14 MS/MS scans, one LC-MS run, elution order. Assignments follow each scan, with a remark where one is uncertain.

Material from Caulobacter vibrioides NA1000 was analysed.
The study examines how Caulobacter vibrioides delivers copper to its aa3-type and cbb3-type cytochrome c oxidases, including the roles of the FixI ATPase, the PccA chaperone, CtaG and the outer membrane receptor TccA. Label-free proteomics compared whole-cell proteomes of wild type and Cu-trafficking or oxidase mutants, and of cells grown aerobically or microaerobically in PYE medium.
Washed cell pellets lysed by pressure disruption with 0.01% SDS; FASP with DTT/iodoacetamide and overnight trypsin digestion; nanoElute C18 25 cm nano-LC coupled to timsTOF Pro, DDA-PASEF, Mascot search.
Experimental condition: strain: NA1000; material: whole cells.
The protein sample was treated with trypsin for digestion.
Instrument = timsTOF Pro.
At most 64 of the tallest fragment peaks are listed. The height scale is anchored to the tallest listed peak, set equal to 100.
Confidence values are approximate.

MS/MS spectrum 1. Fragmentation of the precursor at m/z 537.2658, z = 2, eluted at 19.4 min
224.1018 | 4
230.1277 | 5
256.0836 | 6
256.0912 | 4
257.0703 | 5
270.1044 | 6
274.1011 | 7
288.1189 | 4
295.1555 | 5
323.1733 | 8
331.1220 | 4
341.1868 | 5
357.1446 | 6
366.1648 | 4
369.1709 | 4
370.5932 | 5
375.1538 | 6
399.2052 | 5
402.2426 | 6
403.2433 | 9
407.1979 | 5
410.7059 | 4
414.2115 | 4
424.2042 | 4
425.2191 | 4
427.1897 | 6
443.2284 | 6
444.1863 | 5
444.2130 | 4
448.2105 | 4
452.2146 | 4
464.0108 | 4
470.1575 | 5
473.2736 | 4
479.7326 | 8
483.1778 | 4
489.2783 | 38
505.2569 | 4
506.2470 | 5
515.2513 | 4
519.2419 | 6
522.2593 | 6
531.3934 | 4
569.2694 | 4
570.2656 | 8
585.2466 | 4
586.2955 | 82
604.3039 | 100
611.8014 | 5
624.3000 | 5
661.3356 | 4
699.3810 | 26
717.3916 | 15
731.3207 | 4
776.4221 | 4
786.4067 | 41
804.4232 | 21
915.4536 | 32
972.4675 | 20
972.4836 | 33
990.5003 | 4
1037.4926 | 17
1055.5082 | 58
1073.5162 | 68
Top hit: unassigned

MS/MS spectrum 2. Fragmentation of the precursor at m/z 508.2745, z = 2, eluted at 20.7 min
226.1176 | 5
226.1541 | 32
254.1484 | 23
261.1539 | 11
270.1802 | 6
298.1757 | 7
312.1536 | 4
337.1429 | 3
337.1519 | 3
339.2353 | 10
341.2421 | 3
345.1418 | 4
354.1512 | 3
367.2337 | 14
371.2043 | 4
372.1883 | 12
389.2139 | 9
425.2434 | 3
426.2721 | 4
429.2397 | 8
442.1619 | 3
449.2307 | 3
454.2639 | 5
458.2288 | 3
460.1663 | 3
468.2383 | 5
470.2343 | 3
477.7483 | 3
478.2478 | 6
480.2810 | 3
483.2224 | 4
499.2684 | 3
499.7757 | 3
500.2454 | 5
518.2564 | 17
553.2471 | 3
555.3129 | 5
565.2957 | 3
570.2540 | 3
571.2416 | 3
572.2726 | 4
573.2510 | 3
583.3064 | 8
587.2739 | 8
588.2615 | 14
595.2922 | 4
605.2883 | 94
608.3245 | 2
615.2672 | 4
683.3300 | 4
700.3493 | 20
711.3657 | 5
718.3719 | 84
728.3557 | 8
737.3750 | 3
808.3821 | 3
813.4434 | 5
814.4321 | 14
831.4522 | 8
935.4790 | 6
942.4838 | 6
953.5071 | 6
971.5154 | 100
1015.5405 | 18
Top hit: T(-h2o)TLLSEQNK [45%]; alternatively TT(-h2o)LLSEQNK [40%]
Peak identities under the best match:
* 261.1539 = y2
* 270.1802 = a3
* 298.1757 = b3
* 345.1418 = int(SEQ)
* 371.2043 = y3-H2O
* 372.1883 = y3-NH3
* 389.2139 = y3
* 480.2810 = b5-H2O
* 499.2684 = prec-H2O²⁺
* 500.2454 = y4-H2O
* 518.2564 = y4
* 587.2739 = y5-H2O
* 588.2615 = y5-NH3
* 605.2883 = y5
* 718.3719 = y6
* 737.3750 = b7-H2O
* 813.4434 = y7-H2O
* 814.4321 = y7-NH3
* 831.4522 = y7
* 1015.5405 = prec

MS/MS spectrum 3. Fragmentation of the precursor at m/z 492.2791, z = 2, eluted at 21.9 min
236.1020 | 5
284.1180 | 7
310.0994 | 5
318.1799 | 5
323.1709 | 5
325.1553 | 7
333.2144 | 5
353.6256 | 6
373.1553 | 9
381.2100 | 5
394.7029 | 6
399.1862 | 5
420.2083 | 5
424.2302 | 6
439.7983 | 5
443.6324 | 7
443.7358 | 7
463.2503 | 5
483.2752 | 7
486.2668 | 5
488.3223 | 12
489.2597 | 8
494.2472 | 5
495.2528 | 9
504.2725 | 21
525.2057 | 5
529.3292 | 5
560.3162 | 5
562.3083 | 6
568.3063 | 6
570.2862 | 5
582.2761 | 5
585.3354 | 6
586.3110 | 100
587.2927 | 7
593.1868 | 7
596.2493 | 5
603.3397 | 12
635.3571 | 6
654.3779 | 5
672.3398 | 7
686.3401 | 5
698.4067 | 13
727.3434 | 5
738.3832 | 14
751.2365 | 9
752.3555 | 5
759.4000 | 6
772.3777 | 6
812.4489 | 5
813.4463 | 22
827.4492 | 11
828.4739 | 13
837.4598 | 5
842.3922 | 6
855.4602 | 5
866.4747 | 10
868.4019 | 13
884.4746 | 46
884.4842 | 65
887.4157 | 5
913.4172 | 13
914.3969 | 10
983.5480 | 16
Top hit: VGE(-h2o)IVNGSVK [55%]; alternatively VGEIVNGS(-h2o)VK [10%]
Peak identities under the best match:
* 333.2144 = y3
* 381.2100 = b4
* 483.2752 = prec-H2O²⁺
* 486.2668 = y5-H2O
* 504.2725 = y5
* 585.3354 = y6-H2O
* 586.3110 = y6-NH3
* 603.3397 = y6
* 698.4067 = y7-H2O
* 738.3832 = b8
* 827.4492 = y8
* 837.4598 = b9
* 866.4747 = y9-H2O
* 884.4842 = y9
* 983.5480 = prec

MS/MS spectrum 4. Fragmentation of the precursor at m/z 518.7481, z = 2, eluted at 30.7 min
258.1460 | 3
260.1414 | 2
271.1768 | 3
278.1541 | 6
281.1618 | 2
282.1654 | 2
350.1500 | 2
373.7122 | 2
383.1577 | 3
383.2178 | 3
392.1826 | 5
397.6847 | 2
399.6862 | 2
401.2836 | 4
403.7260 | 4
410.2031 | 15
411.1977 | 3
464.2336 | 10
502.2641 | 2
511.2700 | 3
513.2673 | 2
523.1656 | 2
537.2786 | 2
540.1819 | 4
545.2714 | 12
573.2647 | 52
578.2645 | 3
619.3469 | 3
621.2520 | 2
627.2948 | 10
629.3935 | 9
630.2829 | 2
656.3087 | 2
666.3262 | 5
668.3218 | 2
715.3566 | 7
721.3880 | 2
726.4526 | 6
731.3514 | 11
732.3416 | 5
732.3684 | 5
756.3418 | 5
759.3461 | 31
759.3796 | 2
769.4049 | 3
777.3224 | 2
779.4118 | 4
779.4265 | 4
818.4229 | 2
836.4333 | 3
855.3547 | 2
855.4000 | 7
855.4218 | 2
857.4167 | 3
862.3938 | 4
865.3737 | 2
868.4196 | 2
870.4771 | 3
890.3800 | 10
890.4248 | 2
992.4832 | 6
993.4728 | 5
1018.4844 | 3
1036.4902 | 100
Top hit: unidentified

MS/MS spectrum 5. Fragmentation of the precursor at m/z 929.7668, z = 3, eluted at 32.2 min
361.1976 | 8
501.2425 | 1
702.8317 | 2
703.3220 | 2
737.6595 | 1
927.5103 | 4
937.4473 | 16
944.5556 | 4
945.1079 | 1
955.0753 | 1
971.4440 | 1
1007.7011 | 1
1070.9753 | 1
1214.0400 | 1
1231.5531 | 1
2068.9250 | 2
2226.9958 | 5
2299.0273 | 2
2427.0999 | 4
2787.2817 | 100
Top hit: LNVYASAEYEKN(deam)DEVRDSQVDWR [35%]; alternatively LNVYASAEYEKNDEVRDSQ(deam)VDWR [15%]
Peak identities under the best match:
* 361.1976 = y2
* 702.8317 = y11²⁺
* 2068.9250 = y16
* 2226.9958 = y18
* 2427.0999 = b21
* 2787.2817 = prec

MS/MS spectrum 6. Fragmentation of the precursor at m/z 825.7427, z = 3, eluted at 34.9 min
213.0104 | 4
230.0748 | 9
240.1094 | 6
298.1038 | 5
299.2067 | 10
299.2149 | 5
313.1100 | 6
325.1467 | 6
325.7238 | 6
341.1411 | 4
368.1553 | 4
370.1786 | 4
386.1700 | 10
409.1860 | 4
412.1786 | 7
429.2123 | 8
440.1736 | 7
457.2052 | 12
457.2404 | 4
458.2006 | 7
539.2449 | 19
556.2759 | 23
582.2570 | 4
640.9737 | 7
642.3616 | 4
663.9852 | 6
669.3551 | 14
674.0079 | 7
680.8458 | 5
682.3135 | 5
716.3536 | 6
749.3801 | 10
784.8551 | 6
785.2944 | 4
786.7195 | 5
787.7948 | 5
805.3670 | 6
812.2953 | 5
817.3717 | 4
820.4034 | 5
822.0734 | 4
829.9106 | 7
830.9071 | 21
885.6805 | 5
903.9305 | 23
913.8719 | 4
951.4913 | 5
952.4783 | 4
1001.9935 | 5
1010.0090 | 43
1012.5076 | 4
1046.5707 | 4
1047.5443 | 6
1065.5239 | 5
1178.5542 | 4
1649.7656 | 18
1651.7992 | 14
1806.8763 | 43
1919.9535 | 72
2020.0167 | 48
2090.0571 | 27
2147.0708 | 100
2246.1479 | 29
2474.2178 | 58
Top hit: DNVGAVIFGQDQ(deam)EIKEGDEVRR [30%]; alternatively DNVGAVIFGQ(deam)DQEIKEGDEVRR [30%]
Peak identities under the best match:
* 230.0748 = b2
* 368.1553 = b4-H2O
* 386.1700 = b4
* 429.2123 = a5
* 440.1736 = b5-NH3
* 457.2052 = b5
* 539.2449 = b6-NH3
* 556.2759 = b6
* 669.3551 = b7
* 903.9305 = y15²⁺
* 1010.0090 = y17²⁺
* 1065.5239 = y19-NH3²⁺
* 1806.8763 = y15
* 1919.9535 = y16
* 2090.0571 = y18
* 2147.0708 = y19
* 2246.1479 = y20

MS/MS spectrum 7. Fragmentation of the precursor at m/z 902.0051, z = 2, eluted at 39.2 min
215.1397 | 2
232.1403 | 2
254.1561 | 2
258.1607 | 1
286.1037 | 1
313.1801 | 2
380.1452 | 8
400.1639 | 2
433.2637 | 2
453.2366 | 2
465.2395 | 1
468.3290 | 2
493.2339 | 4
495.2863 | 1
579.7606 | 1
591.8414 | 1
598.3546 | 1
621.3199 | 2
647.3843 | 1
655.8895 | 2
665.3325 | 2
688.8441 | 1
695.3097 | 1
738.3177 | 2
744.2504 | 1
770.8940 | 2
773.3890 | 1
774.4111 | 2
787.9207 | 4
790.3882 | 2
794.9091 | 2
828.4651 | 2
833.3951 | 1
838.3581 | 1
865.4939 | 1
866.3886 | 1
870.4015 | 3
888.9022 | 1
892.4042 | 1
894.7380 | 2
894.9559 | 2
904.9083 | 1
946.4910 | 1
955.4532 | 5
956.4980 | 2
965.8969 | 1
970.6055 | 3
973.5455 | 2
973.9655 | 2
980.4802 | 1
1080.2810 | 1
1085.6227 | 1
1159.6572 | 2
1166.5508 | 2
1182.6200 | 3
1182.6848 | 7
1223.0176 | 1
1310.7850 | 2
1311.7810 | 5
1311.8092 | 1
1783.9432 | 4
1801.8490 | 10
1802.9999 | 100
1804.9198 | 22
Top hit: SQ(deam)YIKPDLVNVVTLGR [75%]
Peak identities:
* 232.1403 = y2
* 380.1452 = b3
* 465.2395 = b8-NH3²⁺
* 493.2339 = b4
* 591.8414 = y11²⁺
* 621.3199 = b5
* 647.3843 = y12-NH3²⁺
* 655.8895 = y12²⁺
* 833.3951 = b7
* 946.4910 = b8
* 970.6055 = y9
* 1085.6227 = y10
* 1182.6848 = y11
* 1310.7850 = y12
* 1802.9999 = prec

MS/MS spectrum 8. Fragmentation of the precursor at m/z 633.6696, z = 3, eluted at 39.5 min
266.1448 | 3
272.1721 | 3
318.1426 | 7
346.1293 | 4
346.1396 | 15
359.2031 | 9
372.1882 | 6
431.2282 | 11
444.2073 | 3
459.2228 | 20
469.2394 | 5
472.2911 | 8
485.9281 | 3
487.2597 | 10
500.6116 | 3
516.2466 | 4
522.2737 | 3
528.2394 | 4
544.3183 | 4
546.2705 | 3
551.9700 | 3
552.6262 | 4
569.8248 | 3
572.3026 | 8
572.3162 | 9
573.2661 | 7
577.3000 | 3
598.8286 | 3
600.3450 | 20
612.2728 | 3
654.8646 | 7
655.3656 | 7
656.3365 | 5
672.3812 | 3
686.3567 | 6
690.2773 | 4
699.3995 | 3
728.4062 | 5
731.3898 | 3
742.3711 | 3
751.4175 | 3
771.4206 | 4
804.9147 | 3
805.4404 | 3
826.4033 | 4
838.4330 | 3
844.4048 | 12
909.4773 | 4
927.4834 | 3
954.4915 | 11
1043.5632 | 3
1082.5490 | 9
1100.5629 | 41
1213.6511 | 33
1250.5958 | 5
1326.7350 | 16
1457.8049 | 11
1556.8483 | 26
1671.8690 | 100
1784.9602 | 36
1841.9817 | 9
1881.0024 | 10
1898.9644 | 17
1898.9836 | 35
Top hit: unassigned

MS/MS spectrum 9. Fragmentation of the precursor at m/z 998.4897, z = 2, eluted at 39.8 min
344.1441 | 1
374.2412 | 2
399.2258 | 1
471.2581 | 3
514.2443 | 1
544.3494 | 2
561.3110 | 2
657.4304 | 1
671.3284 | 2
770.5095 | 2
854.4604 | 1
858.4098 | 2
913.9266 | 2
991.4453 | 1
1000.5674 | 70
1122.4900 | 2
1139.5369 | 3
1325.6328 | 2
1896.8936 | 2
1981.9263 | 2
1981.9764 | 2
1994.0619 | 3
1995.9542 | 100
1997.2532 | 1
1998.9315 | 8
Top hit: VAGKDEAWTTNFDIWSR [80%]
Peak identities:
* 471.2581 = b5
* 561.3110 = y4
* 671.3284 = b7
* 1139.5369 = y9
* 1325.6328 = y10
* 1896.8936 = y16
* 1995.9542 = prec

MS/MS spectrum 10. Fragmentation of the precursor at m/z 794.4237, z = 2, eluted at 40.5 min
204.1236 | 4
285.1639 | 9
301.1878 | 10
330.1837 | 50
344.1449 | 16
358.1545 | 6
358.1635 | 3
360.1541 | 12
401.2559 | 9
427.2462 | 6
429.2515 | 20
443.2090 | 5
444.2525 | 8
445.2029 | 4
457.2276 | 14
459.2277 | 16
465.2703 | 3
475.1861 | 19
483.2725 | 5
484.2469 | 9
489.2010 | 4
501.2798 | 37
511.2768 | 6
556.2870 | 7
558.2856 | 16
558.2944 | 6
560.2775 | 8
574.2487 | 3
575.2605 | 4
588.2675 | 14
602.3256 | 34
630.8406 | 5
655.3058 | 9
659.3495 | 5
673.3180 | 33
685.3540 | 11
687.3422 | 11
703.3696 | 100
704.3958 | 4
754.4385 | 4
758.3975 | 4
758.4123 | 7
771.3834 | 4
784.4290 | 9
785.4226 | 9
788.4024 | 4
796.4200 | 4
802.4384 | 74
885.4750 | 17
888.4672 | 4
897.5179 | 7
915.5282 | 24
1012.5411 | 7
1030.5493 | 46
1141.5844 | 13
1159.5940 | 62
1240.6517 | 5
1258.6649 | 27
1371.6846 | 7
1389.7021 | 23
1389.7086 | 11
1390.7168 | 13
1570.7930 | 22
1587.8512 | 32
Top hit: VVMVEDIVTTGLS(-h2o)SR [45%]; alternatively VVMVEDIVTTGLSS(-h2o)R [45%]
Peak identities under the best match:
* 330.1837 = b3
* 344.1449 = int(VED)
* 401.2559 = a4
* 429.2515 = b4
* 444.2525 = y4
* 457.2276 = int(VEDI)
* 459.2277 = int(VMVE)
* 475.1861 = int(MVED)
* 483.2725 = y5-H2O
* 484.2469 = y5-NH3
* 501.2798 = y5
* 558.2944 = b5
* 602.3256 = y6
* 655.3058 = b6-H2O
* 673.3180 = b6
* 685.3540 = y7-H2O
* 703.3696 = y7
* 784.4290 = y8-H2O
* 785.4226 = prec-H2O²⁺
* 802.4384 = y8
* 885.4750 = b8
* 897.5179 = y9-H2O
* 915.5282 = y9
* 1012.5411 = y10-H2O
* 1030.5493 = y10
* 1141.5844 = y11-H2O
* 1159.5940 = y11
* 1240.6517 = y12-H2O
* 1258.6649 = y12
* 1371.6846 = y13-H2O
* 1389.7021 = y13
* 1390.7168 = y13 13C

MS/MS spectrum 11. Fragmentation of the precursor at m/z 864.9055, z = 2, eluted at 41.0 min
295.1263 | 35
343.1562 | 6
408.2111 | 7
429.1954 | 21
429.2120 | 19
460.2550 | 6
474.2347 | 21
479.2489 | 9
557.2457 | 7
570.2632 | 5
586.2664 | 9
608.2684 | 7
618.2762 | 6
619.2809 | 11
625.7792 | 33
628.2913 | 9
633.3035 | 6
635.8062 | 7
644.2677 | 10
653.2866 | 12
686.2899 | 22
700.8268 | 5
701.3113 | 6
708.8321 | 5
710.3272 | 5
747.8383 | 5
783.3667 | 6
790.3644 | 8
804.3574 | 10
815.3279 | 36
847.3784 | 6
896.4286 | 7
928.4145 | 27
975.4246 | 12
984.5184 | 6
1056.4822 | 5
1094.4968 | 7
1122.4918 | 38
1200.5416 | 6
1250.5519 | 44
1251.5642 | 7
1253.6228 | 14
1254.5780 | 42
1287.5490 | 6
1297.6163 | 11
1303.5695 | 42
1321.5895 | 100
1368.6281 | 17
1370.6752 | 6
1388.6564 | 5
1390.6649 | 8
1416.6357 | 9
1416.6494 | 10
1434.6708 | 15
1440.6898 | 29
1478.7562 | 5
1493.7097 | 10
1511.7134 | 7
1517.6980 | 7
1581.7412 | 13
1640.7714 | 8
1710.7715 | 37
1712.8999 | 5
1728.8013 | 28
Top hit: KGNEGFGNGNFQALFE [99%]
Peak identities:
* 295.1263 = y2
* 408.2111 = y3
* 429.2120 = b4
* 460.2550 = int(FQAL)
* 479.2489 = y4
* 625.7792 = b12²⁺
* 633.3035 = b6
* 708.8321 = b14-H2O²⁺
* 804.3574 = b8
* 975.4246 = b10
* 1094.4968 = a11
* 1122.4918 = b11
* 1250.5519 = b12
* 1251.5642 = b12 13C
* 1303.5695 = b13-H2O
* 1321.5895 = b13
* 1416.6494 = b14-H2O
* 1434.6708 = b14
* 1581.7412 = b15
* 1728.8013 = prec

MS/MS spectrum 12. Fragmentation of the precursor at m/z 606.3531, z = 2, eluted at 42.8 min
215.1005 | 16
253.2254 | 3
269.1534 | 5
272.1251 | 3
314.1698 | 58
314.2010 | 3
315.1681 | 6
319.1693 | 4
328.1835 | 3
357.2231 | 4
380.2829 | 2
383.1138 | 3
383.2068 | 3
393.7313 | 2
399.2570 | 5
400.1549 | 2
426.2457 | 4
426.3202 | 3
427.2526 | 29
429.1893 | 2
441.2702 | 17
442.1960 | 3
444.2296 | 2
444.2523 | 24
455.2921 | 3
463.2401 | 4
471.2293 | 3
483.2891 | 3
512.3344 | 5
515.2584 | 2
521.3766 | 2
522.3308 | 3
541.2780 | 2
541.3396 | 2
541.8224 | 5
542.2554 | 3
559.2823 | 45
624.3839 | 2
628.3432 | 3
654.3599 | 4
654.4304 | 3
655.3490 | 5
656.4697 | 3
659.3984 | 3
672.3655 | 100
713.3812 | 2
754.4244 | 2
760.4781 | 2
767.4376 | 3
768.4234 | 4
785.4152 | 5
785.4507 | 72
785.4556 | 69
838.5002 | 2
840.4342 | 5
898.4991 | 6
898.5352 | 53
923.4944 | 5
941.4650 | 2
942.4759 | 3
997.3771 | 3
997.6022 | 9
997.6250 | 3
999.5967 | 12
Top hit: DVVILLDSVT(-h2o)R [80%]; alternatively DVVILLDS(-h2o)VTR [5%]
Peak identities under the best match:
* 215.1005 = b2
* 314.1698 = b3
* 357.2231 = y3
* 399.2570 = a4
* 426.2457 = y4-H2O
* 427.2526 = b4
* 444.2523 = y4
* 522.3308 = b5-H2O
* 541.2780 = y5-H2O
* 542.2554 = y5-NH3
* 559.2823 = y5
* 654.3599 = y6-H2O
* 672.3655 = y6
* 767.4376 = y7-H2O
* 768.4234 = y7-NH3
* 785.4507 = y7
* 898.5352 = y8
* 997.6022 = y9

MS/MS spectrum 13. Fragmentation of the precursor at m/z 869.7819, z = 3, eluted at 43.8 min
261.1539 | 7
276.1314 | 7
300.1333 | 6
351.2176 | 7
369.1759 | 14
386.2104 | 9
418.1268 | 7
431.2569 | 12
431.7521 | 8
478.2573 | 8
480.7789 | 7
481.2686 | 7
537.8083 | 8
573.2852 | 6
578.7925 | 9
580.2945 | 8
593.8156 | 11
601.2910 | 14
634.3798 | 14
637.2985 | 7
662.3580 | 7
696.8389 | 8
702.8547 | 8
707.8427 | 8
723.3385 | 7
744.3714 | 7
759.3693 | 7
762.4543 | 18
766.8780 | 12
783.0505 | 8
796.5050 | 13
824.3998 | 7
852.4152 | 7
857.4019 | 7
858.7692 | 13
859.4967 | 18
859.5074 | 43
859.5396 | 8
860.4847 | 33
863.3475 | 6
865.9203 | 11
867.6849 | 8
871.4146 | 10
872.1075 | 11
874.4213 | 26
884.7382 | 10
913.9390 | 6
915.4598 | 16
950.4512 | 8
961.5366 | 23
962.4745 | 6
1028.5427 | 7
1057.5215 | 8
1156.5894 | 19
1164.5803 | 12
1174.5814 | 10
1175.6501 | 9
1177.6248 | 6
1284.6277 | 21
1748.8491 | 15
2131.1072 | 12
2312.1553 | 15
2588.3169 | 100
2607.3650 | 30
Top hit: FLSQPFHVAEQFTNTPGAFVQLK as its M+1 isotope [80%]
Peak identities:
* 480.7789 = y9²⁺
* 537.8083 = y10²⁺
* 578.7925 = b10²⁺
* 634.3798 = y5
* 707.8427 = b12-NH3²⁺
* 762.4543 = y7
* 766.8780 = b13²⁺
* 859.5074 = y8
* 865.9203 = b15-NH3²⁺
* 874.4213 = b15²⁺
* 913.9390 = b16-H2O²⁺
* 1057.5215 = y19-NH3²⁺
* 1156.5894 = b10
* 1164.5803 = y21-H2O²⁺
* 1175.6501 = y11
* 1284.6277 = b11
* 2131.1072 = y19

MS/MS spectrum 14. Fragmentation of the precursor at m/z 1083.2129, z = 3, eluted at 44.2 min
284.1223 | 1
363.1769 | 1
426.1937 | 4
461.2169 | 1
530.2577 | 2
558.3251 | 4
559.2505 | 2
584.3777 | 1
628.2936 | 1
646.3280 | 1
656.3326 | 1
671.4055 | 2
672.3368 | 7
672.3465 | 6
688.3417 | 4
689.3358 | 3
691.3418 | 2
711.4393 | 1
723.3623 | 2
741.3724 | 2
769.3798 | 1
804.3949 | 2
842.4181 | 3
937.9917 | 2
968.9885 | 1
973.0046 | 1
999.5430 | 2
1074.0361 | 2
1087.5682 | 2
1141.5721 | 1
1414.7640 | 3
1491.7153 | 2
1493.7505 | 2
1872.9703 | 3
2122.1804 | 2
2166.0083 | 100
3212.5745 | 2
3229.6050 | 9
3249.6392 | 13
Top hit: APDAATTLTLDAYATQTQTGGLSDAAALTNT(-h2o)LK [20%]; alternatively APDAATTLTLDAYATQTQTGGLSDAAALT(-h2o)NTLK [20%]
Peak identities under the best match:
* 284.1223 = b3
* 426.1937 = b5
* 558.3251 = y5
* 628.2936 = b7
* 671.4055 = y6
* 723.3623 = b8-H2O
* 741.3724 = b8
* 842.4181 = b9
* 999.5430 = y10
* 1141.5721 = b12
* 1414.7640 = y15
* 1872.9703 = y19